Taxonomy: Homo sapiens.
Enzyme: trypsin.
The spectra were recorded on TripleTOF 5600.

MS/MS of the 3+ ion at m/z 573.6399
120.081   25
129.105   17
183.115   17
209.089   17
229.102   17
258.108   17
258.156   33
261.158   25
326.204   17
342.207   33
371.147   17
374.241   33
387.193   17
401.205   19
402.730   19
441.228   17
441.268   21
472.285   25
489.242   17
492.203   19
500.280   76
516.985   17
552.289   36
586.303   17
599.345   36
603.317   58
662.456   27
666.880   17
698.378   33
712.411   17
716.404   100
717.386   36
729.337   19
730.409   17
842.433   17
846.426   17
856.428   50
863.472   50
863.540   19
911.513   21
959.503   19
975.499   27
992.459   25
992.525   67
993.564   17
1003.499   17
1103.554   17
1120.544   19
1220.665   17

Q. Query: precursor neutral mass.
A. By the relation M = (m/z − 1.00728) × 3, M is 1717.898 Da.

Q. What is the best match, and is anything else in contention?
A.
* SAVELVQEFLNDLNK | almost certain

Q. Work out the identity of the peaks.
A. 261.158 (y2), 374.241 (y3), 603.317 (y5), 716.404 (y6), 863.472 (y7), 992.525 (y8), 1120.544 (y9), 666.880 (y11++), 387.193 (b4), 500.280 (b5), 599.345 (b6), 856.428 (b8), 1003.499 (b9), 129.105 (y1-H2O), 698.378 (y6-H2O), 846.426 (y7-NH3), 975.499 (y8-NH3), 1103.554 (y9-NH3), 342.207 (internal-VEL), 120.081 (imm(F))

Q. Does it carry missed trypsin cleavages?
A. Count: 0.

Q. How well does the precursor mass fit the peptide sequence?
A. By calculation the m/z is 573.6368, which means an error of +5.3 ppm.